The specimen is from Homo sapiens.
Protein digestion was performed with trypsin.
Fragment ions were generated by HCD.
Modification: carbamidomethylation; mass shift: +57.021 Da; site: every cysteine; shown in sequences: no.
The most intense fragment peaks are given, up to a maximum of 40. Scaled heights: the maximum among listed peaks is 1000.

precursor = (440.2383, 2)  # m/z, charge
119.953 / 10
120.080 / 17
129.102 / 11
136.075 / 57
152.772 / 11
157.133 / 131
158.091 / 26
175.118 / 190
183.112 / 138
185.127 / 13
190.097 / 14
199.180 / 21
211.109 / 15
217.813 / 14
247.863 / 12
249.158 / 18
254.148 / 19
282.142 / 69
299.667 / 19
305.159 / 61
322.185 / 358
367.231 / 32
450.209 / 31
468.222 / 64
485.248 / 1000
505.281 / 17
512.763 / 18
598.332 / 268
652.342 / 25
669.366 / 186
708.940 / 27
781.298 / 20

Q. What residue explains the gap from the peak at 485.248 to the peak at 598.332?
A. The interval measures 113.084 and matches leucine or isoleucine (L/I), residue mass 113.084.

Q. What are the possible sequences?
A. [-17.0265]-QVALYFR
Conf.: 0.99

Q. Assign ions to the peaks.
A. 485.25 is y3, 322.19 is y2, 598.33 is y4, 175.12 is y1, 669.37 is y5, 183.11 is a2, 157.13 is int. AL-CO, 282.14 is b3, 468.22 is y3-NH3, 305.16 is y2-NH3, 136.08 is imm. Y, 158.09 is y1-NH3, 652.34 is y5-NH3, 254.15 is a3, 299.67 is y4++, 120.08 is imm. F, 211.11 is b2, 185.13 is int. AL

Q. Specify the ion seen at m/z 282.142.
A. m/z 282.142, ion b3, the first 3 residues (QVA), charge 1+.